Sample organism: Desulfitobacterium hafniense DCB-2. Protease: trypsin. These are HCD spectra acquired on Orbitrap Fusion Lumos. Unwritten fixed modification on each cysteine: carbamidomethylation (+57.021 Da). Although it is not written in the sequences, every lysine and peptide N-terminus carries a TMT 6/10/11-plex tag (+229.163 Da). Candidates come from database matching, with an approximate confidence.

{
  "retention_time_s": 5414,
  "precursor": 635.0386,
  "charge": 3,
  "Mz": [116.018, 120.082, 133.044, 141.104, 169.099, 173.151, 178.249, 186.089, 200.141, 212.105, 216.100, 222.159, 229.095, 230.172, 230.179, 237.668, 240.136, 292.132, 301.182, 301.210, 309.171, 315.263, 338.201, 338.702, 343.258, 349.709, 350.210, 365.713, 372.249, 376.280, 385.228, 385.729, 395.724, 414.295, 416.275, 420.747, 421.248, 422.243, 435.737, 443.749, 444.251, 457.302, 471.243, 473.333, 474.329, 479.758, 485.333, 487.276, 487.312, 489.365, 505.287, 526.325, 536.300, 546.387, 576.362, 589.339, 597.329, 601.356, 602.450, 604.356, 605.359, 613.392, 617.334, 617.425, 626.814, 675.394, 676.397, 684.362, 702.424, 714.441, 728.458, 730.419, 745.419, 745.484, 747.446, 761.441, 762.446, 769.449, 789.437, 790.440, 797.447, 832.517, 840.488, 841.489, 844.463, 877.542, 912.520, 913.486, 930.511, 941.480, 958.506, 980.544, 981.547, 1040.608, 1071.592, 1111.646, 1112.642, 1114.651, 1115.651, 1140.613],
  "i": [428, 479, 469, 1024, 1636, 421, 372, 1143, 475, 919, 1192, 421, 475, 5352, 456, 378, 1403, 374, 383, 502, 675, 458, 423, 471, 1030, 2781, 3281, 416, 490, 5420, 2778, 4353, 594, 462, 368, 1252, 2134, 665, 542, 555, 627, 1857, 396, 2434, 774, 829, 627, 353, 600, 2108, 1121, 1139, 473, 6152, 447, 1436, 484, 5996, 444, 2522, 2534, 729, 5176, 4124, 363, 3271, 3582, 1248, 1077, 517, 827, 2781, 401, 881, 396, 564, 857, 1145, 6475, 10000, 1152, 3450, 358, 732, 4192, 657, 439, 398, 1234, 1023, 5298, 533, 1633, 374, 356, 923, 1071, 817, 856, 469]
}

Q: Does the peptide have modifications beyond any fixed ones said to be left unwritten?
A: None.

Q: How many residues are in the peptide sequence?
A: Residues: 13.

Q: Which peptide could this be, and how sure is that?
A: INCLNNISQAGLK (very strong)

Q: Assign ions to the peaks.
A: 133.044: immonium C(cam); 230.172: intact tag; 315.263: a1; 343.258: b1; 376.280: y1; 457.302: b2; 489.365: y2; 546.387: y3; 589.339: a3; 617.334: b3; 617.425: y4; 702.424: a4; 728.458: y5-NH3; 730.419: b4; 745.484: y5; 832.517: y6; 844.463: b5; 930.511: a6; 941.480: b6-NH3; 958.506: b6; 1071.592: b7; 1140.613: b8-H2O
Probably co-isolated: YGFSLPK (2+), giving 473.333: y2; 597.329: b3; 684.362: b4; 797.447: b5; 877.542: y6